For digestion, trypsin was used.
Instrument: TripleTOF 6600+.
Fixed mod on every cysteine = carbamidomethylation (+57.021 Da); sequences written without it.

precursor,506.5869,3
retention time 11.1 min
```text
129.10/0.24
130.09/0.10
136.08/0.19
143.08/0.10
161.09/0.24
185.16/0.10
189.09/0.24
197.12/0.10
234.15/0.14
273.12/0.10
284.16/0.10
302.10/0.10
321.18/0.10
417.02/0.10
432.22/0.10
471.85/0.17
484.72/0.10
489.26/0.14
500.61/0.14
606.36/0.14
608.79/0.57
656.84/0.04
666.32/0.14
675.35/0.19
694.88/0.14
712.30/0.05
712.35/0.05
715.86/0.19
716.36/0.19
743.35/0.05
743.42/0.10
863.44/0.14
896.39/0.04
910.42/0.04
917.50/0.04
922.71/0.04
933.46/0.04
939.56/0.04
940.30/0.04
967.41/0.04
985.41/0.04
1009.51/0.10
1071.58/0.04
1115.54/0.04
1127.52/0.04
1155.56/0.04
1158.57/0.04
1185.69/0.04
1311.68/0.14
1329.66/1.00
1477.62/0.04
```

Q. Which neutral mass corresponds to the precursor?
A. 1516.739 Da; that is (m/z − 1.00728) times 3.

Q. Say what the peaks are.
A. y1-H2O at 129.10, y3²⁺ at 161.09, b2 at 189.09, y2 at 234.15, b3-H2O at 284.16, y3 at 321.18, y11²⁺ at 608.79, y13²⁺ at 715.86, y8 at 863.44, b9-H2O at 967.41, b9 at 985.41, y10 at 1115.54, y12-H2O at 1311.68, y12 at 1329.66

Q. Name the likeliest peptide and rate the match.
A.
  STLTDHENSLVSSK (99%)

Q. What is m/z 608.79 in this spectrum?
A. The ion observed at m/z 608.79 is y11²⁺. It represents the last 11 residues (TDHENSLVSSK), charge 2+.

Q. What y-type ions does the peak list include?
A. y2, y3, y8, y10, y11, y12 and y13.